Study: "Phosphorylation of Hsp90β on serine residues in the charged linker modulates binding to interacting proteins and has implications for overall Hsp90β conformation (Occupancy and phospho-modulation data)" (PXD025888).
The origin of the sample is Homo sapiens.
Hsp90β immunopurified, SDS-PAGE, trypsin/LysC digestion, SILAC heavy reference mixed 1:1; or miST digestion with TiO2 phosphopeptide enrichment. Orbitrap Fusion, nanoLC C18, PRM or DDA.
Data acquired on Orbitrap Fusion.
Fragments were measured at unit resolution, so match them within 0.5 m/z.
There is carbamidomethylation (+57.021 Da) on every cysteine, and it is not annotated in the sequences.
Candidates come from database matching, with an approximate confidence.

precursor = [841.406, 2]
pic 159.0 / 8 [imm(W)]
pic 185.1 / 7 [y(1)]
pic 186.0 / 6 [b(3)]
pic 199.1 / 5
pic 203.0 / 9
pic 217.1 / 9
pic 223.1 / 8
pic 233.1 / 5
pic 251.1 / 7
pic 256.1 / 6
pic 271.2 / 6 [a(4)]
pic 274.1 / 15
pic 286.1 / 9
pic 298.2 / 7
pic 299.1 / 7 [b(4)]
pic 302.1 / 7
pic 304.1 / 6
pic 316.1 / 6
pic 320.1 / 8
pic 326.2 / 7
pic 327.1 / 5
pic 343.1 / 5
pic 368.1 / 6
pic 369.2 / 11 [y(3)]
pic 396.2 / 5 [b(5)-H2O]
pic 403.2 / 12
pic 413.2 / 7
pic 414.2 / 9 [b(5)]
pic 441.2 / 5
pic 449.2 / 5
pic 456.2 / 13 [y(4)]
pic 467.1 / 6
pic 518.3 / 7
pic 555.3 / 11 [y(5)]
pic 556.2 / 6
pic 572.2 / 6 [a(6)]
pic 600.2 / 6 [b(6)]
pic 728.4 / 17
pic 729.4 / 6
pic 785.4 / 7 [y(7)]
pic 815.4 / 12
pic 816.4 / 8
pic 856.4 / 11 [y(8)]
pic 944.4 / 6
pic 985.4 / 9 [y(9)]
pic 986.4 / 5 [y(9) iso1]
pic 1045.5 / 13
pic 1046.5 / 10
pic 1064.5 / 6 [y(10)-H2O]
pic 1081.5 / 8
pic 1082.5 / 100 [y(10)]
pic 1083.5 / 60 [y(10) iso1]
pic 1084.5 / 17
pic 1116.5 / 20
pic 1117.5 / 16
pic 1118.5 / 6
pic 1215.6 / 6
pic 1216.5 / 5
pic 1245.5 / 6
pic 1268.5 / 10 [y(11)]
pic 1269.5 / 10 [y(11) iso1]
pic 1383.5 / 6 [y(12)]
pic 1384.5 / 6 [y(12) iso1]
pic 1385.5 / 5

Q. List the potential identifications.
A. {"AGGLDWPEATEVSPSR[+10.0083]": "confident, 99%"}

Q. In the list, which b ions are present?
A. b3, b4, b5 and b6.

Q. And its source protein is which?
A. Plakophilin-3 (PKP3, Q9Y446), residues 226 to 241.

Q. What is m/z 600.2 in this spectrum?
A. m/z 600.2 = b(6); the first 6 residues (AGGLDW), charge 1+.

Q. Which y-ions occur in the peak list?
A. y1, y3, y4, y5, y7, y8, y9, y10, y11 and y12.